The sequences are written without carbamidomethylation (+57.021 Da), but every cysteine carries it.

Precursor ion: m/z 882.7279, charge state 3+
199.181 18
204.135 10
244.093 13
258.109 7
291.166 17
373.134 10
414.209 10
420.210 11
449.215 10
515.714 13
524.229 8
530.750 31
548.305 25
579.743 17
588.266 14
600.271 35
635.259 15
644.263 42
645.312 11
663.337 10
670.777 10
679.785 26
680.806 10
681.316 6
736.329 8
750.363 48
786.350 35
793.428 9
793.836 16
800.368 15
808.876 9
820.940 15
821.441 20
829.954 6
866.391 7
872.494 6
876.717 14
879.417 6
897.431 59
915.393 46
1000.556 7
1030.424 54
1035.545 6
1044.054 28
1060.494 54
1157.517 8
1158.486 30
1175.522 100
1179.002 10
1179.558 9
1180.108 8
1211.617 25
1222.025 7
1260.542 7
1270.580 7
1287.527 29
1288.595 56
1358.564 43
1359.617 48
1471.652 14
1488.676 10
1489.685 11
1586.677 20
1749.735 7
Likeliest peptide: GRAEGEWEDQEALDYFSDKESGK
Reliability: confident
Next best: none found
Molecular formula: C113H164N30O44
Theoretical neutral mass: 2645.1518 Da
Precursor error: +3.8 ppm
Bonds covered: 17 of 22
Protein: Bcl-2-associated transcription factor 1 (BCLAF1, Q9NYF8)
Position in protein: 369-391
Protein's organism: Homo sapiens
Identified fragments: 204.135 y2 | 244.093 internal-DQ | 258.109 internal-QE | 291.166 y3 | 373.134 internal-EDQ | 414.209 b4 | 420.210 y4 | 449.215 y8(2+) | 515.714 b9(2+) | 530.750 y9(2+) | 548.305 y5 | 579.743 b10(2+) | 588.266 y10(2+) | 600.271 b6 | 635.259 b11-H2O(2+) | 644.263 b11(2+) | 645.312 y6-H2O | 663.337 y6 | 670.777 b12-H2O(2+) | 679.785 b12(2+) | 736.329 b13(2+) | 750.363 y7 | 786.350 b7 | 793.836 b14(2+) | 800.368 y14-NH3(2+) | 808.876 y14(2+) | 866.391 y15(2+) | 876.717 prec-H2O(3+) | 879.417 y8-H2O | 897.431 y8 | 915.393 b8 | 1030.424 b9 | 1060.494 y9 | 1157.517 y10-H2O | 1158.486 b10 | 1175.522 y10 | 1222.025 b21(2+) | 1270.580 y11-H2O | 1287.527 b11 | 1288.595 y11 | 1358.564 b12 | 1471.652 b13 | 1488.676 y13 | 1489.685 y13+i | 1586.677 b14 | 1749.735 b15

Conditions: Organism: Homo sapiens. Sample conditions: strain: HEK293T; material: cells. Digest: trypsin. Fragmentation: HCD.